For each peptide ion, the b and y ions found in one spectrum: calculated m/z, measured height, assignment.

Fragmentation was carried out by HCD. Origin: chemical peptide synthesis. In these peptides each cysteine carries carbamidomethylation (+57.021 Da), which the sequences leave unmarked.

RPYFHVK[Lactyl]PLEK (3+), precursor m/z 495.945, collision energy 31
<pre>
1. mass 147.113 intensity 100 id y1+
2. mass 243.650 intensity 2 id y4++
3. mass 276.155 intensity 20 id y2+
4. mass 351.180 intensity 37 id b5++
5. mass 393.242 intensity 4 id y6++
6. mass 400.714 intensity 8 id b6++
7. mass 417.224 intensity 6 id b3+
8. mass 461.771 intensity 6 id y7++
9. mass 500.772 intensity 83 id b7++
10. mass 549.298 intensity 12 id b8++
11. mass 564.293 intensity 42 id b4+
12. mass 605.840 intensity 18 id b9++
13. mass 665.364 intensity 22 id y10++
14. mass 670.362 intensity 10 id b10++
15. mass 686.408 intensity 18 id y5+
16. mass 701.352 intensity 25 id b5+
17. mass 785.477 intensity 11 id y6+
18. mass 800.420 intensity 24 id b6+
19. mass 922.536 intensity 7 id y7+
20. mass 1000.536 intensity 15 id b7+
21. mass 1210.673 intensity 1 id b9+
</pre>

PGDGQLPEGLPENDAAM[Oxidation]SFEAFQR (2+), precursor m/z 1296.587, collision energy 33
<pre>
1. mass 155.081 intensity 36 id b2+
2. mass 175.119 intensity 100 id y1+
3. mass 521.283 intensity 95 id y4+
4. mass 650.326 intensity 47 id y5+
</pre>

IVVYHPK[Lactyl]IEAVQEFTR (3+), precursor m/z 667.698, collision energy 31
<pre>
1. mass 175.119 intensity 27 id y1+
2. mass 213.160 intensity 78 id b2+
3. mass 276.167 intensity 19 id y2+
4. mass 312.228 intensity 6 id b3+
5. mass 390.206 intensity 16 id y6++
6. mass 423.235 intensity 10 id y3+
7. mass 475.292 intensity 2 id b4+
8. mass 552.278 intensity 29 id y4+
9. mass 576.327 intensity 14 id b9++
10. mass 611.845 intensity 2 id b10++
11. mass 612.350 intensity 4 id b5+
12. mass 680.336 intensity 51 id y5+
13. mass 695.372 intensity 50 id y11++
14. mass 725.409 intensity 5 id b12++
15. mass 763.902 intensity 18 id y12++
16. mass 779.405 intensity 32 id y6+
17. mass 845.433 intensity 8 id y13++
18. mass 850.442 intensity 26 id y7+
19. mass 894.968 intensity 99 id y14++
20. mass 909.519 intensity 41 id b7+
21. mass 944.502 intensity 52 id y15++
22. mass 979.484 intensity 30 id y8+
23. mass 1022.603 intensity 9 id b8+
24. mass 1092.568 intensity 12 id y9+
25. mass 1151.646 intensity 9 id b9+
26. mass 1222.683 intensity 27 id b10+
27. mass 1292.684 intensity 11 id y10+
28. mass 1389.737 intensity 100 id y11+
29. mass 1526.796 intensity 8 id y12+
</pre>

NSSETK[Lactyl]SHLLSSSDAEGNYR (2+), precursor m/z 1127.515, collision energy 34
<pre>
1. mass 175.119 intensity 41 id y1+
2. mass 202.082 intensity 31 id b2+
3. mass 509.247 intensity 42 id y4+
4. mass 709.326 intensity 54 id y6+
5. mass 911.385 intensity 17 id y8+
6. mass 918.940 intensity 20 id y16++
7. mass 943.412 intensity 36 id b8+
8. mass 998.417 intensity 40 id y9+
9. mass 1056.496 intensity 43 id b9+
10. mass 1070.493 intensity 20 id y19++
11. mass 1085.449 intensity 100 id y10+
12. mass 1169.580 intensity 27 id b10+
13. mass 1198.533 intensity 90 id y11+
14. mass 1311.618 intensity 58 id y12+
15. mass 1448.676 intensity 37 id y13+
16. mass 1535.708 intensity 71 id y14+
</pre>

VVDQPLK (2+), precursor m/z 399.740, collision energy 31
<pre>
1. mass 147.113 intensity 18 id y1+
2. mass 199.144 intensity 25 id b2+
3. mass 260.197 intensity 3 id y2+
4. mass 300.671 intensity 1 id y5++
5. mass 314.171 intensity 4 id b3+
6. mass 350.205 intensity 2 id y6++
7. mass 357.250 intensity 62 id y3+
8. mass 442.230 intensity 1 id b4+
9. mass 485.308 intensity 14 id y4+
10. mass 539.282 intensity 1 id b5+
11. mass 600.335 intensity 100 id y5+
12. mass 699.404 intensity 56 id y6+
</pre>

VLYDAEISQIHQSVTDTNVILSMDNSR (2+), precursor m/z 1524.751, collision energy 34
<pre>
1. mass 175.119 intensity 20 id y1+
2. mass 213.160 intensity 21 id b2+
3. mass 262.151 intensity 7 id y2+
4. mass 376.194 intensity 100 id y3+
5. mass 376.223 intensity 5 id b3+
6. mass 491.221 intensity 17 id y4+
7. mass 491.250 intensity 14 id b4+
8. mass 562.287 intensity 16 id b5+
9. mass 622.261 intensity 20 id y5+
10. mass 691.330 intensity 53 id b6+
11. mass 709.293 intensity 76 id y6+
12. mass 804.414 intensity 18 id b7+
13. mass 822.377 intensity 67 id y7+
14. mass 891.446 intensity 9 id b8+
15. mass 935.461 intensity 54 id y8+
16. mass 958.960 intensity 14 id y17++
17. mass 1019.504 intensity 12 id b9+
18. mass 1034.530 intensity 17 id y9+
19. mass 1123.047 intensity 6 id y20++
20. mass 1132.589 intensity 12 id b10+
21. mass 1148.573 intensity 21 id y10+
22. mass 1249.620 intensity 90 id y11+
23. mass 1269.647 intensity 17 id b11+
24. mass 1279.629 intensity 6 id y23++
25. mass 1364.647 intensity 22 id y12+
26. mass 1397.706 intensity 17 id b12+
27. mass 1465.695 intensity 41 id y13+
28. mass 1484.738 intensity 10 id b13+
29. mass 1564.764 intensity 23 id y14+
30. mass 1651.796 intensity 60 id y15+
31. mass 1779.854 intensity 25 id y16+
32. mass 1799.881 intensity 7 id b16+
33. mass 1916.913 intensity 39 id y17+
</pre>

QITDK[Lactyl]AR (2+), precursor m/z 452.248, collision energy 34
<pre>
1. mass 175.119 intensity 38 id y1+
2. mass 242.150 intensity 2 id b2+
3. mass 246.156 intensity 16 id y2+
4. mass 331.677 intensity 2 id y5++
5. mass 343.198 intensity 1 id b3+
6. mass 446.272 intensity 43 id y3+
7. mass 561.299 intensity 37 id y4+
8. mass 662.347 intensity 100 id y5+
9. mass 775.431 intensity 8 id y6+
</pre>

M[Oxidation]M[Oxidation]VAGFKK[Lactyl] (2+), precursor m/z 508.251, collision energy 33
<pre>
1. mass 219.134 intensity 3 id y1+
2. mass 295.078 intensity 39 id b2+
3. mass 347.229 intensity 42 id y2+
4. mass 394.146 intensity 13 id b3+
5. mass 434.733 intensity 6 id y7++
6. mass 465.184 intensity 4 id b4+
7. mass 494.297 intensity 10 id y3+
8. mass 522.205 intensity 3 id b5+
9. mass 551.319 intensity 47 id y4+
10. mass 622.356 intensity 100 id y5+
11. mass 669.273 intensity 3 id b6+
12. mass 721.424 intensity 61 id y6+
13. mass 797.368 intensity 1 id b7+
14. mass 868.460 intensity 6 id y7+
</pre>

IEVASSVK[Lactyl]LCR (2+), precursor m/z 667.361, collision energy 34
<pre>
1. mass 175.119 intensity 20 id y1+
2. mass 243.134 intensity 100 id b2+
3. mass 342.202 intensity 19 id b3+
4. mass 413.239 intensity 4 id b4+
</pre>

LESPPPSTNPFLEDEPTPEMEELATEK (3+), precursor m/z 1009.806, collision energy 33
<pre>
1. mass 147.113 intensity 25 id y1+
2. mass 243.134 intensity 30 id b2+
3. mass 276.155 intensity 16 id y2+
4. mass 330.166 intensity 18 id b3+
5. mass 377.203 intensity 29 id y3+
6. mass 448.240 intensity 18 id y4+
7. mass 588.776 intensity 59 id y10++
8. mass 639.300 intensity 14 id y11++
9. mass 690.367 intensity 28 id y6+
10. mass 819.409 intensity 21 id y7+
11. mass 923.447 intensity 40 id b9+
12. mass 950.450 intensity 37 id y8+
13. mass 1079.493 intensity 26 id y9+
14. mass 1176.545 intensity 100 id y10+
15. mass 1277.593 intensity 20 id y11+
16. mass 1374.646 intensity 78 id y12+
</pre>

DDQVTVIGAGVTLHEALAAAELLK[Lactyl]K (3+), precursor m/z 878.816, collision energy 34
<pre>
1. mass 147.113 intensity 8 id y1+
2. mass 231.061 intensity 37 id b2+
3. mass 347.229 intensity 62 id y2+
4. mass 359.120 intensity 100 id b3+
5. mass 458.188 intensity 30 id b4+
6. mass 460.313 intensity 21 id y3+
7. mass 559.236 intensity 14 id b5+
8. mass 573.397 intensity 16 id y4+
9. mass 658.304 intensity 6 id b6+
10. mass 683.390 intensity 9 id y12++
11. mass 702.440 intensity 10 id y5+
12. mass 739.932 intensity 5 id y13++
13. mass 773.477 intensity 11 id y6+
14. mass 790.456 intensity 8 id y14++
15. mass 844.514 intensity 17 id y7+
16. mass 868.501 intensity 8 id y16++
17. mass 904.020 intensity 7 id y17++
18. mass 915.551 intensity 22 id y8+
19. mass 932.531 intensity 45 id y18++
20. mass 989.073 intensity 41 id y19++
21. mass 1028.635 intensity 12 id y9+
22. mass 1038.607 intensity 14 id y20++
23. mass 1089.131 intensity 29 id y21++
24. mass 1099.672 intensity 23 id y10+
25. mass 1138.665 intensity 4 id y22++
26. mass 1228.715 intensity 21 id y11+
27. mass 1365.774 intensity 31 id y12+
28. mass 1478.858 intensity 9 id y13+
29. mass 1579.905 intensity 16 id y14+
30. mass 1735.995 intensity 6 id y16+
31. mass 1864.054 intensity 3 id y18+
</pre>

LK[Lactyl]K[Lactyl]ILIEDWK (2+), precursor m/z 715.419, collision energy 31
<pre>
1. mass 147.113 intensity 31 id y1+
2. mass 314.207 intensity 100 id b2+
3. mass 333.192 intensity 76 id y2+
4. mass 370.749 intensity 1 id b5++
5. mass 427.292 intensity 23 id b6++
6. mass 448.219 intensity 26 id y3+
7. mass 514.324 intensity 81 id b3+
8. mass 558.819 intensity 2 id y8++
9. mass 577.262 intensity 35 id y4+
10. mass 627.408 intensity 18 id b4+
11. mass 658.877 intensity 15 id y9++
12. mass 690.346 intensity 32 id y5+
13. mass 740.492 intensity 9 id b5+
14. mass 803.430 intensity 57 id y6+
15. mass 853.576 intensity 2 id b6+
16. mass 916.514 intensity 57 id y7+
17. mass 982.618 intensity 1 id b7+
18. mass 1097.645 intensity 1 id b8+
19. mass 1116.630 intensity 71 id y8+
20. mass 1316.746 intensity 3 id y9+
</pre>

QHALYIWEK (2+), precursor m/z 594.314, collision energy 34
<pre>
1. mass 147.113 intensity 100 id y1+
2. mass 266.125 intensity 19 id b2+
3. mass 276.155 intensity 22 id y2+
4. mass 462.235 intensity 52 id y3+
5. mass 575.319 intensity 23 id y4+
6. mass 738.382 intensity 34 id y5+
7. mass 851.466 intensity 33 id y6+
8. mass 922.503 intensity 36 id y7+
</pre>

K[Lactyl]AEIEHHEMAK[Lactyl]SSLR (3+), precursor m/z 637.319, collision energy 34
<pre>
1. mass 175.119 intensity 56 id y1+
2. mass 272.160 intensity 37 id b2+
3. mass 375.235 intensity 8 id y3+
4. mass 401.203 intensity 35 id b3+
5. mass 459.227 intensity 11 id b7++
6. mass 462.267 intensity 29 id y4+
7. mass 523.749 intensity 23 id b8++
8. mass 565.785 intensity 47 id y9++
9. mass 634.314 intensity 46 id y10++
10. mass 662.383 intensity 23 id y5+
11. mass 698.836 intensity 29 id y11++
12. mass 733.420 intensity 38 id y6+
13. mass 755.378 intensity 26 id y12++
14. mass 780.389 intensity 18 id b6+
15. mass 819.899 intensity 75 id y13++
16. mass 855.417 intensity 100 id y14++
17. mass 864.461 intensity 64 id y7+
18. mass 993.503 intensity 97 id y8+
19. mass 1130.562 intensity 71 id y9+
</pre>